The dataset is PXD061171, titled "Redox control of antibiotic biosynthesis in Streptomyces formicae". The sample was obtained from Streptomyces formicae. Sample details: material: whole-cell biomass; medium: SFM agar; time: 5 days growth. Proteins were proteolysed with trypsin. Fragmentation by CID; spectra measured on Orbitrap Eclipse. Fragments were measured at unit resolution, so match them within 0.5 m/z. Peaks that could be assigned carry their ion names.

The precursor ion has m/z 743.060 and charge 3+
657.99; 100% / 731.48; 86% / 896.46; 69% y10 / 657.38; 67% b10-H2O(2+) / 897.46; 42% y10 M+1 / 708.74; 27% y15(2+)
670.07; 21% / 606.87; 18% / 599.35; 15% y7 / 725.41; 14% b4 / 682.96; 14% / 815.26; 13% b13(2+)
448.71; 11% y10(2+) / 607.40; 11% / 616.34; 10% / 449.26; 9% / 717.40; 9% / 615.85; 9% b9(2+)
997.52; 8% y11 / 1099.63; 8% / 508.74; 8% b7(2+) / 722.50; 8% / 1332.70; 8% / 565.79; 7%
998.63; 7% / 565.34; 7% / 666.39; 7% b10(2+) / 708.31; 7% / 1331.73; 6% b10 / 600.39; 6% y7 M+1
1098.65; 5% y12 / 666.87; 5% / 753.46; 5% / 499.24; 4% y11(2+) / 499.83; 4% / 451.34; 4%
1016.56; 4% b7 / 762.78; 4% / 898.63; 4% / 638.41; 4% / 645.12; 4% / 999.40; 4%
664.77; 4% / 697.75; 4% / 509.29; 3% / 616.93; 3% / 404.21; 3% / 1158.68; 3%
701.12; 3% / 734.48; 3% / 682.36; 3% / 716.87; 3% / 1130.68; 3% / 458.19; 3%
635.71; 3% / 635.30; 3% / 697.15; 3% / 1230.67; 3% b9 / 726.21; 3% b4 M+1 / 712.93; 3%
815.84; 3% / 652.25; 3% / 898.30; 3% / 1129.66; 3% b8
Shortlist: {"(+304.21)-TAFTSFGLTTPEAPAGAAGR": 0.90}
Modifications: a TMTpro tag on the N-terminus | Molecular formula: C93[13C]7H156N24[15N]2O31 | Explained intensity: 43% | Cleavages seen: 7 of 19 | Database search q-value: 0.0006 | Source protein: L-lysine N6-monooxygenase MbtG (KY5_1976c, A0A291Q6C8) | Protein's organism: Streptomyces formicae | Residues the ladder does not order: T1-T4, F6-G7, P11-A13, P14-R20